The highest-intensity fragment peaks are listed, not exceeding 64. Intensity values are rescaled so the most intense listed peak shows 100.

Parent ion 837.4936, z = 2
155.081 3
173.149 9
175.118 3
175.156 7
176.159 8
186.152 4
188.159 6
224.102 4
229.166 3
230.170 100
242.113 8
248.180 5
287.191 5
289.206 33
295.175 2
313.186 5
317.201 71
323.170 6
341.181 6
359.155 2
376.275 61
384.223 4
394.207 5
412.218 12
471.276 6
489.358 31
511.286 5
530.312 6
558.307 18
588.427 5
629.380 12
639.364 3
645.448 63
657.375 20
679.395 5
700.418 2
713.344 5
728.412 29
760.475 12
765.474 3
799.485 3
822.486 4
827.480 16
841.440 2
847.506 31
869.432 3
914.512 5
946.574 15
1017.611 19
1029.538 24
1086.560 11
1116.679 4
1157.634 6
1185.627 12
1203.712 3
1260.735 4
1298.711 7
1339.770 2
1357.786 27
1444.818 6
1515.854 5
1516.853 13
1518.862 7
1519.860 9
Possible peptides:
  [TMT6plex]-SPGSVAVSN[Deamidated]GVIK[TMT6plex] (0.99)
Calculated monoisotopic mass: 1672.9765 Da
Precursor mass error: -2.3 ppm
Share of listed intensity explained: 85%
Backbone bonds with an ion: 12 of 12
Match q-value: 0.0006
Protein: SEC23-interacting protein (Sec23ip, Q6NZC7)
Position in protein: 600-612
Organism: Mus musculus
Neutral mass: 1672.973 Da
Fragment matches:
155.081 3 internal PG
173.149 9 none
175.118 3 none
175.156 7 none
176.159 8 none
186.152 4 none
188.159 6 none
224.102 4 internal PGS-H2O
229.166 3 none
230.170 100 tag ion
242.113 8 internal PGS
248.180 5 none
287.191 5 none
289.206 33 a1
295.175 2 none
313.186 5 none
317.201 71 b1
323.170 6 none
341.181 6 internal PGSV
359.155 2 internal VSN[Deamidated]G
376.275 61 y1
384.223 4 none
394.207 5 none
412.218 12 internal PGSVA
471.276 6 b3
489.358 31 y2
511.286 5 internal PGSVAV
530.312 6 a4
558.307 18 b4
588.427 5 y3
629.380 12 a5
639.364 3 b5-H2O
645.448 63 y4
657.375 20 b5
679.395 5 y12^2
700.418 2 a6
713.344 5 none
728.412 29 b6
760.475 12 y5
765.474 3 none
799.485 3 a7
822.486 4 none
827.480 16 b7
841.440 2 none
847.506 31 y6
869.432 3 none
914.512 5 b8
946.574 15 y7
1017.611 19 y8
1029.538 24 b9
1086.560 11 b10
1116.679 4 y9
1157.634 6 a11
1185.627 12 b11
1203.712 3 y10
1260.735 4 y11
1298.711 7 b12
1339.770 2 y12-H2O
1357.786 27 y12
1444.818 6 none
1515.854 5 none
1516.853 13 none
1518.862 7 none
1519.860 9 none

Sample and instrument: The biological material was derived from Mus musculus. Recorded for this sample: material: primary lung fibroblasts; tmt channels: control, hypoosmotic, hyperosmotic, low temperature, high temperature (duplicates) mixed in one run. The proteins had been digested by trypsin. The spectra come from Q Exactive, and fragmentation was by HCD.